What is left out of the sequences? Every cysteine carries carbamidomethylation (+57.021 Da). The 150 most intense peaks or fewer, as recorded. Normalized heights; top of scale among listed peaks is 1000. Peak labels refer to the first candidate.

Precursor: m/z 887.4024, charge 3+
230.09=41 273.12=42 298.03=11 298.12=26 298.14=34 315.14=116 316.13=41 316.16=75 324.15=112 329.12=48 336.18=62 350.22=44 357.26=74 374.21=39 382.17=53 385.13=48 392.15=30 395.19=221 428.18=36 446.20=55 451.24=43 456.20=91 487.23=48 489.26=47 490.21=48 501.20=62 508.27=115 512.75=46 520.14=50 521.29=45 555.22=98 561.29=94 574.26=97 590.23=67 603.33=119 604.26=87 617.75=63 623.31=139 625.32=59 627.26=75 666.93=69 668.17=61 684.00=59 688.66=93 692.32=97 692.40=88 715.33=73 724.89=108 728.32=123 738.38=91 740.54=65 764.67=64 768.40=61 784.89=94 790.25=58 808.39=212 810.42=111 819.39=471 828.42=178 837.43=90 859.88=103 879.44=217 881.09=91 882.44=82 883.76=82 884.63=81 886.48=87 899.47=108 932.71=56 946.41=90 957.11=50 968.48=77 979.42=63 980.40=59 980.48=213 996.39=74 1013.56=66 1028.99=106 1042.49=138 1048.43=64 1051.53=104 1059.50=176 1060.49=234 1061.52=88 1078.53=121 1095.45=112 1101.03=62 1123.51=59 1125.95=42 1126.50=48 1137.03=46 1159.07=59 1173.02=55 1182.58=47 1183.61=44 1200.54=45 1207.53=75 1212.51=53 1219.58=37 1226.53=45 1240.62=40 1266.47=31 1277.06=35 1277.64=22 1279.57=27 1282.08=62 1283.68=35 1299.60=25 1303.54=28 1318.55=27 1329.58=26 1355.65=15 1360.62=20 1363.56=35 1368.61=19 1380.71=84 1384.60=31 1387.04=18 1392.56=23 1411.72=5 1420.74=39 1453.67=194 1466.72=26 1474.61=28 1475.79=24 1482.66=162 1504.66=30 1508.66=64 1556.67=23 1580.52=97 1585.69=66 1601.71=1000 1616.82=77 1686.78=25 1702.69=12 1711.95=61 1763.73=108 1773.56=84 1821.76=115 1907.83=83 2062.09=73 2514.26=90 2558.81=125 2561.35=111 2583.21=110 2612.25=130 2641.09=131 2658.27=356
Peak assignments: 819.39 = y7, 979.42 = y8 +C, 490.21 = y8^2, 1207.53 = y10 +LD, 604.26 = y10^2, 1504.66 = y13 +PEA, 1601.71 = y14 +P, 715.33 = b6, 828.42 = b7 +L, 899.47 = b8 +A, 1059.50 = b9 +C, 1453.67 = b13, 810.42 = b7-H2O, 882.44 = b8-NH3, 298.14 = PEA internal, 395.19 = PPEA internal
Top hit: IGEWQTLACPPEALDCPACCLAK (high, 90%)
Modifications: only the fixed ones | Elemental formula: C113H178N30O36S4 | Backbone bonds with an ion: 8 of 22 | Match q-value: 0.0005 | Order not fixed by the main ion series: I1-T6, P11-A13, L14-D15, P17-K23

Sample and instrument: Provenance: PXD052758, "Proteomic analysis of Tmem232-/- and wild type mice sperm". Species sampled: Mus musculus. Conditions of this sample: material: sperm from caudal epididymis; time: 8 weeks old; multiplexed genotypes: Tmem232 knockout and wild type. The digest was prepared with trypsin. Data were collected on timsTOF Pro. The peak lists were processed by MaxQuant, which moves fragments of known charge to their 1+ m/z.